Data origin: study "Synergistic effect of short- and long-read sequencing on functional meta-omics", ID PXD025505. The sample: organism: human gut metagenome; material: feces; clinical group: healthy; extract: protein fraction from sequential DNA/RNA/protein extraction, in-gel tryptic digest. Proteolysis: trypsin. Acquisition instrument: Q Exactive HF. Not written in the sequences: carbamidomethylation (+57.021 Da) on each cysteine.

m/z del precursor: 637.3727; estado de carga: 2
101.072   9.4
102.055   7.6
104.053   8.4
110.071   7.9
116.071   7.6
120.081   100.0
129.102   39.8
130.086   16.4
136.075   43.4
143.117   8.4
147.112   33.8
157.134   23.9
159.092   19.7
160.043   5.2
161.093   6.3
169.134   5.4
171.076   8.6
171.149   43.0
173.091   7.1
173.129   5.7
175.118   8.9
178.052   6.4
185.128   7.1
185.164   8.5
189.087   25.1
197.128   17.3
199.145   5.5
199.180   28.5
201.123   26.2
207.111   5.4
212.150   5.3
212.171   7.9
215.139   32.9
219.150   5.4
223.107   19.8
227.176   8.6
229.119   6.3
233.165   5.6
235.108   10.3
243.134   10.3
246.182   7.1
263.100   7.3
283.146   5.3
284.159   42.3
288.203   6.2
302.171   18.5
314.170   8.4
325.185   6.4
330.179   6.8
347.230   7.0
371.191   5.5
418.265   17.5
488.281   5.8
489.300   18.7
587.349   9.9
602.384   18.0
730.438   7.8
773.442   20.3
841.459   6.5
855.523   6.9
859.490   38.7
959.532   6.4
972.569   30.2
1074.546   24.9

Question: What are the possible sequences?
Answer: STIIEQIAATVK
P(correct): 99%

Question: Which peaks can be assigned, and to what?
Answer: 101.072 immonium Q, 102.055 immonium E, 129.102 y1-H2O, 130.086 y1-NH3, 147.112 y1, 161.093 a2, 171.076 b2-H2O, 189.087 b2, 246.182 y2, 284.159 b3-H2O, 302.171 b3, 347.230 y3, 371.191 IEQ internal, 418.265 y4, 489.300 y5, 602.384 y6, 730.438 y7, 859.490 y8, 972.569 y9